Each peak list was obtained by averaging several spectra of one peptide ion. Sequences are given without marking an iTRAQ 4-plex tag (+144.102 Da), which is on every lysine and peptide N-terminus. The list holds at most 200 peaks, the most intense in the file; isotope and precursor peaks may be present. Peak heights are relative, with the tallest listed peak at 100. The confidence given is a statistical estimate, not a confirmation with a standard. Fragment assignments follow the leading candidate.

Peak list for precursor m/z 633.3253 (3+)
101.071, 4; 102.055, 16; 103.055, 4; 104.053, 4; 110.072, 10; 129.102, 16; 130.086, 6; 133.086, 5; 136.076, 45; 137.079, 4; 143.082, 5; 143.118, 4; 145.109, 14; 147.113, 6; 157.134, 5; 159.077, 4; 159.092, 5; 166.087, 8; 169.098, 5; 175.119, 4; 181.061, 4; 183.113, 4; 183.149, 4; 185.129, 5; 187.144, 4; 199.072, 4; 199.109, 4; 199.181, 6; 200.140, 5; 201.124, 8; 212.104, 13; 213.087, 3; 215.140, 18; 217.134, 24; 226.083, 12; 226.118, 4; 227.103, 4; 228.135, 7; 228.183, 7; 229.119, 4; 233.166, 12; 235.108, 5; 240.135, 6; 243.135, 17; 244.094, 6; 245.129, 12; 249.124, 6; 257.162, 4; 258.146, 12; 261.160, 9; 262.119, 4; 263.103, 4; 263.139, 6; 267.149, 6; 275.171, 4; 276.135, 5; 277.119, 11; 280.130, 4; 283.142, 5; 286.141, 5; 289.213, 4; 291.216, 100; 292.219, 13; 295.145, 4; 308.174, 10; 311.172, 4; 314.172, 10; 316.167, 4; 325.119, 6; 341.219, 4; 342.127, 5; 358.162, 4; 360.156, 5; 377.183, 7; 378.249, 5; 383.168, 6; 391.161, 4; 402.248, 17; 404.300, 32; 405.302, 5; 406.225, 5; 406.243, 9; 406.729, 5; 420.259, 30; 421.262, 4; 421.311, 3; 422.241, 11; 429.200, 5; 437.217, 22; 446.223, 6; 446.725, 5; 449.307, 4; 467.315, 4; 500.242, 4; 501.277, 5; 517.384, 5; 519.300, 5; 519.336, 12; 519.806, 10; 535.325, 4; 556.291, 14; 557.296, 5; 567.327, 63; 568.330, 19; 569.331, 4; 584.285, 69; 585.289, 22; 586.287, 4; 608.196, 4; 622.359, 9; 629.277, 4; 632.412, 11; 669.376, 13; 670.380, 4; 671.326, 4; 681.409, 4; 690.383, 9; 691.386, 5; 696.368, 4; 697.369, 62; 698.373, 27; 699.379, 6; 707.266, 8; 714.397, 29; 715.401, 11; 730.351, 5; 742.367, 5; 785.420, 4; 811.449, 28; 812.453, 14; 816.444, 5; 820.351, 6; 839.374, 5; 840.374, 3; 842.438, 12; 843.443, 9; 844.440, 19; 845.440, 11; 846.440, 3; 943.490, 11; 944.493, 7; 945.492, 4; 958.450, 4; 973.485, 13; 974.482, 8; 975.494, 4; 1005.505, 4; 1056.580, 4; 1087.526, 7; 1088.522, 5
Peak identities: 291.216 y1 | 420.259 y2 | 567.327 y3 | 714.397 y4 | 811.449 y5 | 406.225 y5^2+ | 308.174 b1 | 437.217 b2 | 584.285 b3 | 697.369 b4 | 844.440 b5 | 973.485 b6 | 1087.526 b7 | 402.248 y2-H2O | 556.291 a3 | 669.376 a4 | 816.444 a5 | 945.492 a6 | 212.104 int. NP | 217.134 int. PF-CO | 226.083 int. EN-H2O | 233.166 int. FL-CO | 244.094 int. EN | 245.129 int. PF | 249.124 int. EF-CO | 261.160 int. FL | 267.149 int. FF-CO | 277.119 int. EF | 295.145 int. FF | 391.161 int. FEN | 102.055 E immonium | 136.076 Y immonium | 145.109 whole tag | 137.079 Y immonium isotope | 292.219 y1 isotope | 421.262 y2 isotope | 557.296 a3 isotope | 568.330 y3 isotope | 569.331 y3 2nd isotope | 585.289 b3 isotope | 586.287 b3 2nd isotope | 670.380 a4 isotope | 698.373 b4 isotope | 699.379 b4 2nd isotope | 715.401 y4 isotope | 812.453 y5 isotope | 845.440 b5 isotope | 846.440 b5 2nd isotope | 974.482 b6 isotope | 975.494 b6 2nd isotope | 1088.522 b7 isotope
Peptide matches:
  YEFLFENPFFEK, very high
Mods: only the fixed ones
Intensity explained: 59%
Backbone bonds with an ion: 11 of 11

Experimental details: Sample from Plasmodium falciparum. Tandem mass spectra were obtained by HCD.